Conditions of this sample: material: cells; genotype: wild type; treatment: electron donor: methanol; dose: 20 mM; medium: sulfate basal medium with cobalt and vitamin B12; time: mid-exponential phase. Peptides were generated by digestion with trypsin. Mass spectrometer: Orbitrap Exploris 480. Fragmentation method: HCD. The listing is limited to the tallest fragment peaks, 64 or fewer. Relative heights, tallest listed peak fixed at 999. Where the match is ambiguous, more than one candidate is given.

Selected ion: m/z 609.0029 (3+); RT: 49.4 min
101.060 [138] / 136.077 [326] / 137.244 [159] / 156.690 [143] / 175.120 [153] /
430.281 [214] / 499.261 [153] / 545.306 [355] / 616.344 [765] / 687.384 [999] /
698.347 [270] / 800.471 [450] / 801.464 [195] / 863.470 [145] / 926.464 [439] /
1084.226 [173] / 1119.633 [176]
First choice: AGAADQALVEVLAADLAAR, high, 90%
Modified residues: none
Precursor mass error: +7.0 ppm
Explained intensity: 69%
Backbone bonds with an ion: 8 of 18
Peak assignments:
101.060 [138] unknown / 136.077 [326] unknown / 137.244 [159] unknown / 156.690 [143] unknown / 175.120 [153] y1 /
430.281 [214] y4 / 499.261 [153] unknown / 545.306 [355] y5 / 616.344 [765] y6 / 687.384 [999] y7 /
698.347 [270] b8 / 800.471 [450] y8 / 801.464 [195] unknown / 863.470 [145] unknown / 926.464 [439] b10 /
1084.226 [173] unknown / 1119.633 [176] unknown